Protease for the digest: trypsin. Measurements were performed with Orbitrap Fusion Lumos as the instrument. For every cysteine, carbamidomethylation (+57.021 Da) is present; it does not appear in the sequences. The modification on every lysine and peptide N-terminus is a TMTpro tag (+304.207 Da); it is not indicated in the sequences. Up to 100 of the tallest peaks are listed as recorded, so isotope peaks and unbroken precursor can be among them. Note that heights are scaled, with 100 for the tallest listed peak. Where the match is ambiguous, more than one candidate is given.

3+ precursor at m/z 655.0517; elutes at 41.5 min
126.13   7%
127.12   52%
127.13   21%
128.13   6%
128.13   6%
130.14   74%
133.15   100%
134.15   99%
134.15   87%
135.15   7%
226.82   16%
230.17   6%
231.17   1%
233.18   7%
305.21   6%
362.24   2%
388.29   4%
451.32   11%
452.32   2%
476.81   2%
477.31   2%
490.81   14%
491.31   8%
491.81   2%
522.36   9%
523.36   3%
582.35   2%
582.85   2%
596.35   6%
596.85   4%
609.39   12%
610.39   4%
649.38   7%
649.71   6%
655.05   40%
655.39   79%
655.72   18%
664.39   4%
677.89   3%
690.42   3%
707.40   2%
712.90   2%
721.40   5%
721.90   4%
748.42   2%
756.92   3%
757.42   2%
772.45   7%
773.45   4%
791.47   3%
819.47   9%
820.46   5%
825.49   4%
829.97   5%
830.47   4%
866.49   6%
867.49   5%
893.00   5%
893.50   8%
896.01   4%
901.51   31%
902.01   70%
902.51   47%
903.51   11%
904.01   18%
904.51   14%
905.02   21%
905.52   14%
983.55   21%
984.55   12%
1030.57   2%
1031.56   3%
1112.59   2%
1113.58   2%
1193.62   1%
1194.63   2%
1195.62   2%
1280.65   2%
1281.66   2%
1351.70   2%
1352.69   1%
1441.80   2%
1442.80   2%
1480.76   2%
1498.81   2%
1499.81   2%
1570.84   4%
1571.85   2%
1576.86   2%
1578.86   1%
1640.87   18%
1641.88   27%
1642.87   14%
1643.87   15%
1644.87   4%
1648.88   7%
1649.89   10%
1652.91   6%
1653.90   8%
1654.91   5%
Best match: GGKEPNYSAK 99%
Modifications: only the fixed ones
Formula: C69[13C]21H146N16[15N]6O25
Precursor mass error: -1.2 ppm
Bond coverage: 7 of 9
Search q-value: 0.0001
Observed mass: 1962.133 Da
Residues whose order the peaks leave open: G2-K3, P5-N6
Fragment assignments:
| m/z | ion |
|---|---|
| 126.13 | reporter |
| 127.12 | reporter |
| 127.13 | reporter |
| 128.13 | reporter |
| 128.13 | reporter |
| 130.14 | reporter |
| 133.15 | reporter |
| 134.15 | reporter |
| 134.15 | reporter |
| 135.15 | reporter |
| 305.21 | tag ion |
| 362.24 | b1 |
| 451.32 | y1 |
| 452.32 | y1 M+1 |
| 490.81 | b4++ |
| 491.31 | b4++ M+1 |
| 491.81 | b4++ M+2 |
| 522.36 | y2 |
| 523.36 | y2 M+1 |
| 596.35 | b6++ |
| 596.85 | b6++ M+1 |
| 609.39 | y3 |
| 610.39 | y3 M+1 |
| 649.38 | precursor-NH3+++ |
| 649.71 | precursor-NH3+++ M+1 |
| 655.05 | precursor+++ |
| 655.39 | precursor+++ M+1 |
| 655.72 | precursor+++ M+2 |
| 677.89 | b7++ |
| 721.40 | b8++ |
| 721.90 | b8++ M+1 |
| 756.92 | b9++ |
| 757.42 | b9++ M+1 |
| 772.45 | y4 |
| 773.45 | int KEPN |
| 983.55 | y6 |
| 984.55 | y6 M+1 |
| 1112.59 | y7 |
| 1113.58 | y7 M+1 |
| 1441.80 | b8 |
| 1442.80 | b8 M+1 |